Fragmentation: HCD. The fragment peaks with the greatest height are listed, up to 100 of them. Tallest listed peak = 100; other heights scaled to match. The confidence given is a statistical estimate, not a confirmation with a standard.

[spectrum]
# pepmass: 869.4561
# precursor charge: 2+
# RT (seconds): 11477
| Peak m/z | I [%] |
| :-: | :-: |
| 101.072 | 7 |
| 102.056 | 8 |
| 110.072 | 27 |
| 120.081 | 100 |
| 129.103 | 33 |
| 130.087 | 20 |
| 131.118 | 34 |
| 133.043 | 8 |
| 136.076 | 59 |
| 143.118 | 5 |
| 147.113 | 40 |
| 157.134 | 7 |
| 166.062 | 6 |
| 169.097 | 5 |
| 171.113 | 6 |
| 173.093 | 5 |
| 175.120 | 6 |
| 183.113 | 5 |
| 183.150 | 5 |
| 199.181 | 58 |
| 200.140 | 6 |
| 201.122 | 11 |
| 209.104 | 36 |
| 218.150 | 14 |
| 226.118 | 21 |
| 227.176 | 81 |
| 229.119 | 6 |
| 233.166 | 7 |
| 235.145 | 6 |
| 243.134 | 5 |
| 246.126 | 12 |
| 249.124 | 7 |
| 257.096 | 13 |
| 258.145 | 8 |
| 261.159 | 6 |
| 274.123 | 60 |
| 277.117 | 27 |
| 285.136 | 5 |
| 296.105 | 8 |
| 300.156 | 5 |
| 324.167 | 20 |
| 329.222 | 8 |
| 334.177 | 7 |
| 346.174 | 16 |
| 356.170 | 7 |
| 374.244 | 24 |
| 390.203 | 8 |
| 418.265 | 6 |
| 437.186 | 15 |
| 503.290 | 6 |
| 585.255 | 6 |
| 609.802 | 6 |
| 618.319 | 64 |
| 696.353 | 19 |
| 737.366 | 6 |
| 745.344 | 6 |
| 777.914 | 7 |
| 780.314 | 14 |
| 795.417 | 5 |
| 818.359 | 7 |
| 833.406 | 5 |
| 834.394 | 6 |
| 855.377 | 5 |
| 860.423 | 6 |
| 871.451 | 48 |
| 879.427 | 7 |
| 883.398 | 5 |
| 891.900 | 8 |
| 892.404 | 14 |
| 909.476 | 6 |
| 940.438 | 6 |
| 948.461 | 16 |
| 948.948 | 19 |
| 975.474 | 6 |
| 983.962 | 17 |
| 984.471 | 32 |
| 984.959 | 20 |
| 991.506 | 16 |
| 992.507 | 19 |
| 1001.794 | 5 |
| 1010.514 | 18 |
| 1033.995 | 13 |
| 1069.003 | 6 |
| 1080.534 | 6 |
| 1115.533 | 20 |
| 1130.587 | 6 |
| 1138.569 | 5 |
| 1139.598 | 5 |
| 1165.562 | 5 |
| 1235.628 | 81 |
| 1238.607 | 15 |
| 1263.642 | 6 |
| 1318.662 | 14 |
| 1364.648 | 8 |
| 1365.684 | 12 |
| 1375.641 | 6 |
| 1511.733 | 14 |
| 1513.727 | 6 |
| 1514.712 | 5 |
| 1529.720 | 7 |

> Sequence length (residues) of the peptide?
It contains 15 residues.

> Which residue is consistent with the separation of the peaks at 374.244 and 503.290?
The gap is 129.046, which matches glutamine (Q) with deamidation, residue mass 129.043.

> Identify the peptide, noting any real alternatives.
ILFQ[Deamidated]PQTNVYDSLAK (confident)

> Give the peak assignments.
imm. Q: 101.072
imm. F: 120.081
y1-H2O: 129.103
y1-NH3: 130.087
imm. Y: 136.076
y1: 147.113
a2: 199.181
y2-H2O: 200.140
y2-NH3: 201.122
y2: 218.150
internal PQ: 226.118
b2: 227.176
internal LF-CO: 233.166
internal FQ[Deamidated]-CO: 249.124
internal LF: 261.159
internal FQ[Deamidated]: 277.117
b3: 374.244
internal LFQ[Deamidated]: 390.203
y4: 418.265
b4: 503.290
y11-NH3++: 609.802
y11++: 618.319
y6: 696.353
y7: 795.417
y8: 909.476
y9-H2O: 992.507
y9: 1010.514
y10: 1138.569
y11: 1235.628
y12: 1364.648
y13: 1511.733

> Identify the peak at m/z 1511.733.
The signal at m/z 1511.733 is annotated y13: the last 13 residues (FQPQTNVYDSLAK), charge 1+.